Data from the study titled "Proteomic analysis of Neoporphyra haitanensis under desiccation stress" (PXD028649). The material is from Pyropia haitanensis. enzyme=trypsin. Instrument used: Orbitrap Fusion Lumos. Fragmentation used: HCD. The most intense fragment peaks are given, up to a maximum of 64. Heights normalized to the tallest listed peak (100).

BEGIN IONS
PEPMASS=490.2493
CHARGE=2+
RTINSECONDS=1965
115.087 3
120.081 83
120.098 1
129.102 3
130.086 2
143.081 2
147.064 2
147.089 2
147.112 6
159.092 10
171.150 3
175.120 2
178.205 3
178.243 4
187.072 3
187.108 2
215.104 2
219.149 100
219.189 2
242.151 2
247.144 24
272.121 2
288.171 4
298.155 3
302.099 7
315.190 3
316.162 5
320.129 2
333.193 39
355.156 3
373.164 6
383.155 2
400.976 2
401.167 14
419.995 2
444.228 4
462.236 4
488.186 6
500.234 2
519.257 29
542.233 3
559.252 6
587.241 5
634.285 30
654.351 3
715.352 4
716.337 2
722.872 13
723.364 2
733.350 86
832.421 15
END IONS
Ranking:
- FVVDGEWK: 99%
Mods: none
Molecular formula: C47H66N10O13
Bonds covered: 7 of 7
Measured neutral mass: 978.484 Da
Order not shown by the fragments: none
Fragment matches: 120.08 -> imm F | 129.10 -> y1-H2O | 130.09 -> y1-NH3 | 147.11 -> y1 | 159.09 -> imm W | 187.07 -> int GE | 187.11 -> int VD-CO | 215.10 -> int VD | 219.15 -> a2 | 247.14 -> b2 | 302.10 -> int DGE | 316.16 -> y2-NH3 | 333.19 -> y2 | 401.17 -> int VDGE | 444.23 -> y3-H2O | 462.24 -> y3 | 519.26 -> y4 | 634.29 -> y5 | 733.35 -> y6 | 832.42 -> y7